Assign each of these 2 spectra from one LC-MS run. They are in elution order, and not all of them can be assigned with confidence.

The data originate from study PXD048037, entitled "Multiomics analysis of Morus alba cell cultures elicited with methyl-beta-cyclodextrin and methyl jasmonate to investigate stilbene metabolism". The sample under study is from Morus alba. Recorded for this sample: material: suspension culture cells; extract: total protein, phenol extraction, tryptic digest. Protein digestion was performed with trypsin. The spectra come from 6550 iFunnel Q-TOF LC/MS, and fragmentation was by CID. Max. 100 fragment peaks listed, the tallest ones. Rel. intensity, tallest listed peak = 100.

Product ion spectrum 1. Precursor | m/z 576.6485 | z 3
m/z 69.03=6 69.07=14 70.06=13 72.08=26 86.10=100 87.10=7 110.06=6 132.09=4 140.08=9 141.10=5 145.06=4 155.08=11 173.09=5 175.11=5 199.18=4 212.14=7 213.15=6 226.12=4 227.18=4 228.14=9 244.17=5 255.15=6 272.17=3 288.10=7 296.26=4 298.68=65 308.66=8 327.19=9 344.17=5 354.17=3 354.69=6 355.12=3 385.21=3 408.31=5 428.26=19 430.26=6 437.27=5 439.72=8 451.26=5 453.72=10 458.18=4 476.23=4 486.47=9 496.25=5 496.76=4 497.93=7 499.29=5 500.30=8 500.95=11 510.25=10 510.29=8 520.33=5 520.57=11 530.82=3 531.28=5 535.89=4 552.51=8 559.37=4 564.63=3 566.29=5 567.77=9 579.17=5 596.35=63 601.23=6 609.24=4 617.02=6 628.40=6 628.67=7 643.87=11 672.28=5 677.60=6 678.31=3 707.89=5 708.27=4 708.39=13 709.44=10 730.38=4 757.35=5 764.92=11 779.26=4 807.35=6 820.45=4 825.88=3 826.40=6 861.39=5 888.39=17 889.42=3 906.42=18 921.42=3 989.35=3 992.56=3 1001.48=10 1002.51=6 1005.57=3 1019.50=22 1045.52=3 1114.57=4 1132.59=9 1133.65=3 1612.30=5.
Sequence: EALEGADVVIIPAGVPR and a sodium ion in place of a proton (+21.982 Da), position not fixed by the fragments
Confidence: high
Peak assignments: immonium P = 70.06; immonium V = 72.08; immonium L/I = 86.10; immonium L/I iso1 = 87.10; a2 = 173.09; internal PAG = 226.12; internal II = 227.18; internal AGV = 228.14; y2-NH3 = 255.15; y2 = 272.17; y6++ = 298.68; internal ADVV = 385.21; y4 = 428.26; y5 = 499.29; y6 = 596.35; y14++ = 707.89; b7 = 708.27; y7 = 709.44; b8 = 807.35; b9 = 906.42; b10-H2O = 1001.48; b10 = 1019.50; b11-H2O = 1114.57; b11 = 1132.59

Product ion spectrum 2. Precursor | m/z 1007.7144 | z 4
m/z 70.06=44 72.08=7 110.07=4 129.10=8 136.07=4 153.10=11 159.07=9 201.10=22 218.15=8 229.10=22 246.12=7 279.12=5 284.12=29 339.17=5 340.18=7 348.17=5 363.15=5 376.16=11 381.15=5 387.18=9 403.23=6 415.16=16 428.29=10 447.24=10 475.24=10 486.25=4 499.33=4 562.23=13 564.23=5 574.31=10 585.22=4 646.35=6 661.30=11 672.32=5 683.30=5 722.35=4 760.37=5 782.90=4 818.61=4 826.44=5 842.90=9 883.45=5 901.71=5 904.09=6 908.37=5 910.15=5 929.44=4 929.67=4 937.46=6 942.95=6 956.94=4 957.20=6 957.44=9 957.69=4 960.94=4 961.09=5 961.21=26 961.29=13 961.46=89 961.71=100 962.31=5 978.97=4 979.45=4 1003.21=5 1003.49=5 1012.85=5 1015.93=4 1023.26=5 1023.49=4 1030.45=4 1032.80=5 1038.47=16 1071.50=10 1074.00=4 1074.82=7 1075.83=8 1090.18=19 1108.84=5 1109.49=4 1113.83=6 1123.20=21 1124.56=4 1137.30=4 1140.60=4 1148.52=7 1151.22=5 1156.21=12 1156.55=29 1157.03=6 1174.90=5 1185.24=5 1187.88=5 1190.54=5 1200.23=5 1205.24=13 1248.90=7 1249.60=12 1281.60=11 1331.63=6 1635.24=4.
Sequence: DAPMFVVGVNEHEYKPELDIVSNASC[+57.0215]TTNC[+57.0215]LAPLAK and a calcium ion in place of two protons (+37.947 Da), position not fixed by the fragments
Confidence: low
Peak assignments: immonium P = 70.06; immonium V = 72.08; immonium H = 110.07; y1-H2O = 129.10; immonium Y = 136.07; a2 = 159.07; y2 = 218.15; b3 = 284.12; internal NEH = 381.15; internal FVVG = 403.23; b4 = 415.16; y4 = 428.29; internal PMFV = 475.24; y5 = 499.33; b5 = 562.23; internal PMFVV = 574.31; b6 = 661.30; b7 = 760.37; parent-H2O++++ = 1003.21; b18-H2O++ = 1038.47; y29+++ = 1090.18; y30+++ = 1123.20; y31+++ = 1156.21; y21++ = 1156.55; y32+++ = 1205.24; y33+++ = 1248.90